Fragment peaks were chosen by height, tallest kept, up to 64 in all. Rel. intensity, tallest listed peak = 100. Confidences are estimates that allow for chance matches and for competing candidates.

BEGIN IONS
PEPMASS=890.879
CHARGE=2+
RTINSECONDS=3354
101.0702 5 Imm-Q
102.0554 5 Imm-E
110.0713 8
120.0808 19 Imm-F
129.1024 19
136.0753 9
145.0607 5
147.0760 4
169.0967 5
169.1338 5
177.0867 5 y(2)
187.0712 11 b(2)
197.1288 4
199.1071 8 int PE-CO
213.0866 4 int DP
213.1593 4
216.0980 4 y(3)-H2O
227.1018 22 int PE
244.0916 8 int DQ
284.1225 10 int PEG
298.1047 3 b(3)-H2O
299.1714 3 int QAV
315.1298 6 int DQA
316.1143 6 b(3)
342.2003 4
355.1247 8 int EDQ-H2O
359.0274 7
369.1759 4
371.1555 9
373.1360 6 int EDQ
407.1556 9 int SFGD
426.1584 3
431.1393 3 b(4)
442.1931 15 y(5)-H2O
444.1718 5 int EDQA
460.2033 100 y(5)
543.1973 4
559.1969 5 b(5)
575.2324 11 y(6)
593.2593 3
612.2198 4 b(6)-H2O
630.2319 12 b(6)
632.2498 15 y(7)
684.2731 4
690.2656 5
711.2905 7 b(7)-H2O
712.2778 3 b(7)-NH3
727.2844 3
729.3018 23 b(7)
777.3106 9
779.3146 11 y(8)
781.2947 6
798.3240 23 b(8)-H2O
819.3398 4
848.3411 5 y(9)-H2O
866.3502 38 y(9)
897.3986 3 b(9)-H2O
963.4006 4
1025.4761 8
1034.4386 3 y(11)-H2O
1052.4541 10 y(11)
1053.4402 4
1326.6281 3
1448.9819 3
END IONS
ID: GEEDQAVSVSFGDPEGAS
Estimated confidence: 0.55
Other possibilities: GEEDQAVSVSFGDPEGSA - 0.35
Different peptides fit this precursor.
Observed mass: 1779.743 Da

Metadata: The sample comes from Mus musculus. Peptidomics of mouse enteroendocrine cells (FACS-purified NeuroD1/YFP-positive cells), gastrointestinal tissue and primary intestinal culture supernatants to identify novel gut-derived peptides. Designs include regional comparison along the gut, basal versus forskolin/IBMX/glucose-stimulated secretion, and lean versus high fat diet-fed mice. Selected candidate peptides were then tested in vivo for effects on glucose tolerance. The spectra come from peptides that were not subjected to protease digestion. Analysis was carried out on Q Exactive.